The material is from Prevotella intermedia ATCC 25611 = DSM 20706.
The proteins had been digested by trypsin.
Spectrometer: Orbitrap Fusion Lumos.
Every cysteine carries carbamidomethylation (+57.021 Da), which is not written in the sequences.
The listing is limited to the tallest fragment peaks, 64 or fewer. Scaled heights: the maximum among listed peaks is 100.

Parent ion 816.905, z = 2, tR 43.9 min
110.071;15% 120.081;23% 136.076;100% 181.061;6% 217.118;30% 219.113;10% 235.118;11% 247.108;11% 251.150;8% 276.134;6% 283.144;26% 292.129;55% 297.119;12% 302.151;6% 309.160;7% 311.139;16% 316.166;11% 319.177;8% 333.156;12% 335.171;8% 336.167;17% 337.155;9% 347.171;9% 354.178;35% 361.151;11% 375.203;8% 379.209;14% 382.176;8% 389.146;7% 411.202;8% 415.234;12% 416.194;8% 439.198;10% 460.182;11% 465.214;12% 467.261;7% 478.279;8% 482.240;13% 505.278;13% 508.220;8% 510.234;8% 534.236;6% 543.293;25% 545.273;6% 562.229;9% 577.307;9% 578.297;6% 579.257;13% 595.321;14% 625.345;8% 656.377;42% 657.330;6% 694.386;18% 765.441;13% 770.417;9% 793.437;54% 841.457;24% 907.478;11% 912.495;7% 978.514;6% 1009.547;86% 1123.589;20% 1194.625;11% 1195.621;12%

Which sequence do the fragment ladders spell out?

The neutral mass calculated from the precursor m/z 816.905 and charge 2+ is 1631.795 Da.

y-ion series, C-terminus onward, starting at 19.018 (water plus a proton):
y2 217.118: +198.100 = maybe P + T; order not shown
y3 354.178: +137.060 = H
y4 467.261: +113.083 = L/I
y5 595.321: +128.060 = Q
y6 694.386: +99.065 = V
y7 841.457: +147.071 = F
y8 912.495: +71.038 = A
y9 1009.547: +97.052 = P
y10 1123.589: +114.042 = N
y11 1194.625: +71.036 = A
From: last y ion; to: whole peptide (MH+); difference: 438.18 = unidentified residues

b-ion series, N-terminus onward, starting at 1.007 (a proton):
b? 292.129: +291.122 = maybe Q + Y; order not shown
b? 439.198: +147.069 = F
b? 510.234: +71.036 = A

So far the sequence reads (291.122 Da)FANPAFVQLH(198.100 Da), with masses in place of the unread parts. L is written for L/I.

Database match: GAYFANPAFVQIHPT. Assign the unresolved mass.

The gap of 291.122 is GAY, calculated 291.122.
The gap of 198.100 is PT, calculated 198.100.
The whole peptide comes to 1631.810 Da, against 1631.795 measured.

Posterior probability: 0.90
Fragment ions: 110.071 (immonium H), 120.081 (immonium F), 136.076 (immonium Y), 217.118 (y2), 219.113 (internal FA), 235.118 (internal HP), 251.150 (internal IH), 283.144 (internal YF-CO), 292.129 (b3), 311.139 (internal YF), 316.166 (internal PAF), 333.156 (internal FAN), 336.167 (y3-H2O), 354.178 (y3), 375.203 (internal FVQ), 379.209 (internal QIH), 382.176 (internal AYF), 411.202 (a4), 415.234 (internal PAFV), 439.198 (b4), 467.261 (y4), 478.279 (internal VQIH), 482.240 (a5), 505.278 (y9++), 510.234 (b5), 543.293 (internal PAFVQ), 577.307 (y5-H2O), 578.297 (y5-NH3), 595.321 (y5), 656.377 (internal PAFVQI), 694.386 (y6), 841.457 (y7), 912.495 (y8), 1009.547 (y9), 1123.589 (y10), 1194.625 (y11), 1195.621 (y11 isotope)